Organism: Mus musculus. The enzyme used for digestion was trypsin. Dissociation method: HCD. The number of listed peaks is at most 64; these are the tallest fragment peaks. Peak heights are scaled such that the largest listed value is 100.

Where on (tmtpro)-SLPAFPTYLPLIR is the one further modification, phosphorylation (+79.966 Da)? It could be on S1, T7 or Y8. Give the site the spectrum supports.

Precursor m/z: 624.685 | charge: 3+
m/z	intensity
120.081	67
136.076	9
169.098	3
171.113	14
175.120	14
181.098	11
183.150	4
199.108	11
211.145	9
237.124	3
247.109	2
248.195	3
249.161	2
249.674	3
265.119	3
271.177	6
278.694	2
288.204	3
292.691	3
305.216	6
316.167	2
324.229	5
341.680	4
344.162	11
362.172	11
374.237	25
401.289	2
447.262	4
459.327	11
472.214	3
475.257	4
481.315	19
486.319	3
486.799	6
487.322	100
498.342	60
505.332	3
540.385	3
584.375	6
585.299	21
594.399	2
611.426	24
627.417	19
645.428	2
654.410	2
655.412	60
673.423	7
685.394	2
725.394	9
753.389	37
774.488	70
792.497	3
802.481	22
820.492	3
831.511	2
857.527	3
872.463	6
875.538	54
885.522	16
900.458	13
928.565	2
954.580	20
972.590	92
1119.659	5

S1 bears the modification, and the peptide is (tmtpro)-S(ph)LPAFPTYLPLIR. The observation of b4 at 753.389, y7 at 875.538 and y8 at 972.590 is consistent with S1 and inconsistent with T7. Modification at S1 explains y6 at 774.488, y7 at 875.538 and y8 at 972.590; modification at Y8 does not.

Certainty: almost certain
Matched peaks: 175.120 -> y1, 288.204 -> y2, 401.289 -> y3, 498.342 -> y4, 249.674 -> y4^2+, 611.426 -> y5, 774.488 -> y6, 875.538 -> y7, 972.590 -> y8, 486.799 -> y8^2+, 1119.659 -> y9, 472.214 -> b1, 585.299 -> b2, 753.389 -> b4, 900.458 -> b5, 271.177 -> y2-NH3, 481.315 -> y4-NH3, 594.399 -> y5-NH3, 857.527 -> y7-H2O, 954.580 -> y8-H2O, 487.322 -> b2-H3PO4, 584.375 -> b3-H3PO4, 655.412 -> b4-H3PO4, 802.481 -> b5-H3PO4, 725.394 -> a4, 872.463 -> a5, 169.098 -> internal PA, 171.113 -> internal PT-CO, 181.098 -> internal PT-H2O, 183.150 -> internal LP-CO, 199.108 -> internal PT, 211.145 -> internal LP, 237.124 -> internal TY-CO, 247.109 -> internal TY-H2O, 265.119 -> internal TY, 316.167 -> internal PAF, 324.229 -> internal LPL, 344.162 -> internal PTY-H2O, 362.172 -> internal PTY, 475.257 -> internal PTYL, 685.394 -> internal PTYLPL, 120.081 -> immonium F, 136.076 -> immonium Y, 305.216 -> cleaved tag